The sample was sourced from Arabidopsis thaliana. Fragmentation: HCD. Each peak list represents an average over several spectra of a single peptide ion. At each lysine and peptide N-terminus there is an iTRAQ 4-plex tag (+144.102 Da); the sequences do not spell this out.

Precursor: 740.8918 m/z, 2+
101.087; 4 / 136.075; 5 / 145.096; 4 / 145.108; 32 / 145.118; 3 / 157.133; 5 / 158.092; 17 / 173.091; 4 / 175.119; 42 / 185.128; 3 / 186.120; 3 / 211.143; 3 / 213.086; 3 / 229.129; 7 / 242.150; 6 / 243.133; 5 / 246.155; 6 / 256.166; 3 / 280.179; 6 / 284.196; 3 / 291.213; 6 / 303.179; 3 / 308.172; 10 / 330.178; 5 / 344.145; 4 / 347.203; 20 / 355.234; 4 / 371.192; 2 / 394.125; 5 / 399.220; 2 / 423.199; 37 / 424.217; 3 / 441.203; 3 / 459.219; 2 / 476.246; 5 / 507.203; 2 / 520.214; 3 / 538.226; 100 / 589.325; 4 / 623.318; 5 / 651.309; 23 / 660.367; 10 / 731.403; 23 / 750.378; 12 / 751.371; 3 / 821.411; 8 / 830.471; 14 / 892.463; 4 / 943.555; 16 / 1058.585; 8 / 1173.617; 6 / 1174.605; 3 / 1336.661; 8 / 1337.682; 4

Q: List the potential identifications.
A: {"YDDLVAAIETAR": "99%"}

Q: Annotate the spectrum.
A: 136.075 (imm Y) | 145.096 (int. TA-CO) | 145.108 (tag ion) | 157.133 (int. AI-CO) | 158.092 (y1-NH3) | 173.091 (int. TA) | 175.119 (y1) | 185.128 (int. AI) | 229.129 (y2-NH3) | 242.150 (int. VAA) | 243.133 (int. IE) | 246.155 (y2) | 256.166 (int. AAI) | 280.179 (a1) | 284.196 (int. LVA) | 308.172 (b1) | 330.178 (y3-NH3) | 344.145 (int. DDL) | 347.203 (y3) | 355.234 (int. LVAA) | 399.220 (int. DLVA) | 423.199 (b2) | 459.219 (y4-NH3) | 476.246 (y4) | 520.214 (b3-H2O) | 538.226 (b3) | 589.325 (y5) | 623.318 (a4) | 651.309 (b4) | 660.367 (y6) | 731.403 (y7) | 750.378 (b5) | 751.371 (b5 M+1) | 821.411 (b6) | 830.471 (y8) | 943.555 (y9) | 1058.585 (y10) | 1173.617 (y11) | 1174.605 (y11 M+1)